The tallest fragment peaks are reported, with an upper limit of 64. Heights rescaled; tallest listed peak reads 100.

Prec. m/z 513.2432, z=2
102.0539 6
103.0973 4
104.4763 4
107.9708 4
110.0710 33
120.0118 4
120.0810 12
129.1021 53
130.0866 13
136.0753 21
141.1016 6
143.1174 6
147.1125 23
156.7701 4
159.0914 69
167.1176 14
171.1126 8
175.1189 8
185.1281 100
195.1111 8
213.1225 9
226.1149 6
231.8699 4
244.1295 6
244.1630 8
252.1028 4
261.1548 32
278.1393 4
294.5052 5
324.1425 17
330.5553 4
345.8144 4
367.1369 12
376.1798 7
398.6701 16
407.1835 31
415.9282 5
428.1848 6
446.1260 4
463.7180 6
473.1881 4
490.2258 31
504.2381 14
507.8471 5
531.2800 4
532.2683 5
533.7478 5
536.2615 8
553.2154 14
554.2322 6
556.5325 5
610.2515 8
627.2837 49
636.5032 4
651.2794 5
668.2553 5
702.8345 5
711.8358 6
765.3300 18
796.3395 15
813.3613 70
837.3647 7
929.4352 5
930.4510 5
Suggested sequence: (ac)-GIWHNDNK (high)
Mods: acetylation on the N-terminus | Calculated mass: 1024.4726 Da | Precursor mass error: -0.8 ppm | Bonds covered: 6 of 7 | Observed mass: 1024.472 Da
Peak identities:
m/z 110.0710: imm. H
m/z 129.1021: y1-H2O
m/z 130.0866: y1-NH3
m/z 147.1125: y1
m/z 159.0914: imm. W
m/z 185.1281: a2
m/z 195.1111: b2-H2O
m/z 213.1225: b2
m/z 244.1295: y2-NH3
m/z 261.1548: y2
m/z 324.1425: internal WH
m/z 367.1369: internal HND
m/z 376.1798: y3
m/z 398.6701: y6-NH3^2
m/z 407.1835: y6^2
m/z 490.2258: y4
m/z 504.2381: precursor-H2O^2
m/z 536.2615: b4
m/z 553.2154: internal WHND
m/z 610.2515: y5-NH3
m/z 627.2837: y5
m/z 765.3300: b6
m/z 796.3395: y6-NH3
m/z 813.3613: y6

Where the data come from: Taxonomy: Homo sapiens. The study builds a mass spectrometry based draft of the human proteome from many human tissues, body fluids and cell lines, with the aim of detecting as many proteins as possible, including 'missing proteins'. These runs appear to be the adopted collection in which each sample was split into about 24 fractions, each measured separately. Proteolysis was carried out with trypsin. Fragmentation | HCD.